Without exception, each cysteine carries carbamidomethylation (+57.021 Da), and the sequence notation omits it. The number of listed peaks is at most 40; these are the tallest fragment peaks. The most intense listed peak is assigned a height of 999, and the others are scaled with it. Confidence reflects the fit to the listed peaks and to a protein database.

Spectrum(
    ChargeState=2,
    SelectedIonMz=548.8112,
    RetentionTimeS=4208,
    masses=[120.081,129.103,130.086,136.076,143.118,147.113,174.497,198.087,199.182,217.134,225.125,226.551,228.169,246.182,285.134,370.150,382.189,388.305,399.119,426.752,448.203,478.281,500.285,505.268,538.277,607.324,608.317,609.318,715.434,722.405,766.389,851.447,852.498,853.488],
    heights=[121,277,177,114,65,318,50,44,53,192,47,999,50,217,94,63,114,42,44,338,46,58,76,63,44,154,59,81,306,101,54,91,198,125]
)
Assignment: PFHGVALEVK
Confidence: 99%
Competing matches: none found
Modifications: none; Calculated monoisotopic mass: 1095.6077 Da; Mass error: +0.2 ppm; Bonds covered: 8 of 9; Neutral mass: 1095.608 Da; Stretches of unproven order: G4-V5
Peak annotations: [(120.08, "Imm-F"), (129.10, "y1-H2O"), (130.09, "y1-NH3"), (147.11, "y1"), (217.13, "a2"), (228.17, "y2-H2O"), (246.18, "y2"), (285.13, "int FH"), (382.19, "b3"), (426.75, "y8 2+"), (500.29, "y9 2+"), (538.28, "b5"), (609.32, "b6"), (715.43, "y7"), (722.41, "b7"), (851.45, "b8"), (852.50, "y8")]

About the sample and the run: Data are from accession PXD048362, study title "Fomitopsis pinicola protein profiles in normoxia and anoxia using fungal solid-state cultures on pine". The sample analysed here came from Fomitopsis pinicola. Cleaved with trypsin. For these measurements the instrument was Orbitrap Exploris 480.